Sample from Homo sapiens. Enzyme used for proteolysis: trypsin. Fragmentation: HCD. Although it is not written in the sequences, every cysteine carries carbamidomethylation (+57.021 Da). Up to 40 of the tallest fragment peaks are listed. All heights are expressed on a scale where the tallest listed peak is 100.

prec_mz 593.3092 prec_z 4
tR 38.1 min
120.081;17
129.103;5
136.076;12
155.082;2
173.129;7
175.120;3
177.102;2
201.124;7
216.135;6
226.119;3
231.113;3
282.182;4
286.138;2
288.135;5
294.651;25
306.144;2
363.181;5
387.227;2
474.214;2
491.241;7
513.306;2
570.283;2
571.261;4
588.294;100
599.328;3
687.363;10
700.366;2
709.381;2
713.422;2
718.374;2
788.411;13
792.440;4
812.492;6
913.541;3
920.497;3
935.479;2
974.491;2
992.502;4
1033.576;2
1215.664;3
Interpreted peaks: y5 = 588.294; y5++ = 294.651; immonium F = 120.081; y7 = 788.411; immonium Y = 136.076; y6 = 687.363; a2 = 173.129; b2 = 201.124; y4 = 491.241; internal SK = 216.135; b8 = 812.492; internal GFT-H2O = 288.135; y3 = 363.181; y9 = 992.502; b3-H2O = 282.182; b13-H2O++ = 599.328; b13 = 1215.664; internal PQ = 226.119; b9 = 913.541; y1 = 175.120; b15++ = 718.374; y8 = 935.479; y4-NH3 = 474.214; b7 = 713.422; y5-NH3++ = 286.138; internal GFT = 306.144; b4 = 387.227; y9-H2O = 974.491
Peptide: LSVSKPTVTTGSGYGFTVPQGMR (confidence 0.99)
Formula: C104H168N28O33S; Calculated monoisotopic mass: 2369.2049 Da; Matched intensity: 89%; Bonds covered: 14 of 22; Protein's organism: Homo sapiens; Order not shown by the fragments: L1-S2, V3-S4, K5-T7, T10-G13, G21-M22